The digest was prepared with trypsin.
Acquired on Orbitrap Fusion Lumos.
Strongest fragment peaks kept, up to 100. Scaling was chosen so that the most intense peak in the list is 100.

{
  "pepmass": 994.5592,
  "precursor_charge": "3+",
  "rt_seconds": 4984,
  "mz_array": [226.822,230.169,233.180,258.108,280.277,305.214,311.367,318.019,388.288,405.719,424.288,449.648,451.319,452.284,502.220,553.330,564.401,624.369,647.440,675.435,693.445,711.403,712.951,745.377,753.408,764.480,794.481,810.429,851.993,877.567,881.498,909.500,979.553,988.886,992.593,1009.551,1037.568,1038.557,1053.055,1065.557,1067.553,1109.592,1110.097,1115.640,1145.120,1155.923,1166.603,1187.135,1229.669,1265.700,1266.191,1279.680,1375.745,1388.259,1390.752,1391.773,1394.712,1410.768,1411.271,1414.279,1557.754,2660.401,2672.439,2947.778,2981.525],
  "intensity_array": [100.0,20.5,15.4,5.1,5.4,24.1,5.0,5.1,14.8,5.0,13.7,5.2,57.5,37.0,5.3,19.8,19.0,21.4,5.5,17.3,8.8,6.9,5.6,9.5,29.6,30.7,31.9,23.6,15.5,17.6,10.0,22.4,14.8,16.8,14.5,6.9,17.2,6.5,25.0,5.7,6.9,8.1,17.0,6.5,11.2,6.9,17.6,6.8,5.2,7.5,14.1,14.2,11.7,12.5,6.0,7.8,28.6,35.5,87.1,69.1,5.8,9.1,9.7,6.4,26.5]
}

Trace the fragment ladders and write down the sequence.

Precursor: m/z 994.5592; charge: 3+; neutral mass: 2980.656 Da.

y ladder as read from the C-terminus, with water plus a proton (19.018) as the base:
y1 451.319: +432.301 = K(+304.21)
y2 564.401: +113.082 = L/I
y3 693.445: +129.044 = a gap consistent with E
y4 764.480: +71.035 = A
y5 877.567: +113.087 = L/I
y6 992.593: +115.026 = D
MH+ minus the last y ion: 1989.07 = a gap, not read here

b ions in order from the N-terminus, measured from a proton (1.007):
b1 452.284: +451.277 = F with the terminal +304.21
b2 553.330: +101.046 = T
b3 624.369: +71.039 = A
b4 753.408: +129.039 = E
b5 810.429: +57.021 = G
b6 909.500: +99.071 = V
b7 1037.568: +128.068 = Q
b8 1166.603: +129.035 = E
b9 1279.680: +113.077 = L/I
b10 1394.712: +115.032 = D

The complement of y 992.593 lies 595.37 from b 1394.712: a gap that fits K(+304.21) + Y (order open)

Combined: [+304.2071]-FTAEGVQELD[gap 595.37]DLA[gap 129.044]LK[+304.2071]. These steps give only the mass of each gap. I and L are not distinguished.

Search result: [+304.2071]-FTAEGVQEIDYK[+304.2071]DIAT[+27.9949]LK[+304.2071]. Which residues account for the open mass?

The gap of 595.37 is YK[+304.2071], calculated 595.365.
The gap of 129.044 is T[+27.9949], calculated 129.043.
Calculated mass 2980.658 Da; observed 2980.656 Da.

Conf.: 90%
Ions assigned: int(QE) 258.108; cleaved tag 305.214; a1 424.288; y1 451.319; b1 452.284; b2 553.330; y2 564.401; b3 624.369; y3-H2O 675.435; y3 693.445; int(DYK[+304.2071]) 711.403; y7++ 712.951; b4 753.408; y4 764.480; y8++ 794.481; b5 810.429; y9++ 851.993; y5 877.567; a6 881.498; b6 909.500; parent-NH3+++ 988.886; y6 992.593; b7 1037.568; b13++ 1053.055; b14++ 1109.592; b14++ iso1 1110.097; b15++ 1145.120; b8 1166.603; y17++ 1265.700; b17++ 1266.191; b9 1279.680; b10 1394.712; b11 1557.754